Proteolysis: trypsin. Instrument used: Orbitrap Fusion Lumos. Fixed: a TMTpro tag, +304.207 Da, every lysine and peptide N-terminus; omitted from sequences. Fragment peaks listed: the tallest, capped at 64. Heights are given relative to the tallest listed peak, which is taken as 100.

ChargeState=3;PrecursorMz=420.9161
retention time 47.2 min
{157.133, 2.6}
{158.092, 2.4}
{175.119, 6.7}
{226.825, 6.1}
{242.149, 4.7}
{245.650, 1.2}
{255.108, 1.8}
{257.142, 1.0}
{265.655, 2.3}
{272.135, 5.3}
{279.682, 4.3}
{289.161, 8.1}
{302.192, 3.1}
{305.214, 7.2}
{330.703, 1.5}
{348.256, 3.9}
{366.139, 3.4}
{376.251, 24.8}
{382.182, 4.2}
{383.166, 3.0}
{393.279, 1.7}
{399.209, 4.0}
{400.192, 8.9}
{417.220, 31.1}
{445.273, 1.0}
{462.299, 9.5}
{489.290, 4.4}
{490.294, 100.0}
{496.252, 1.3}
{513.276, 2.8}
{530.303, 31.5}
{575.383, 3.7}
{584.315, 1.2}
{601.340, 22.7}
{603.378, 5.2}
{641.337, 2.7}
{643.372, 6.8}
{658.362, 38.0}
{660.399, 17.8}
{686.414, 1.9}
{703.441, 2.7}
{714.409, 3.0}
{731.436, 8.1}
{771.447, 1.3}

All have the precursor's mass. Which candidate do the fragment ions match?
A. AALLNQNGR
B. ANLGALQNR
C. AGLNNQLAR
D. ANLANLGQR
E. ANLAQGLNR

B = ANLGALQNR.

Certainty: 99%
Explained peaks: b2 (490.294); y6 (658.362); y4 (530.303); y3 (417.220); b1 (376.251); y5 (601.340); b4 (660.399); a2 (462.299); y3-NH3 (400.192); y2 (289.161); b5 (731.436); cleaved tag (305.214); b4-NH3 (643.372); y1 (175.119); y2-NH3 (272.135); b3 (603.378); internal LQ (242.149); y3-H2O (399.209); a1 (348.256); a3 (575.383); b5-NH3 (714.409); y4-NH3 (513.276); a5 (703.441); y6-NH3 (641.337); y1-NH3 (158.092); y4++ (265.655); y7 (771.447); y5-NH3 (584.315); y4-NH3++ (257.142)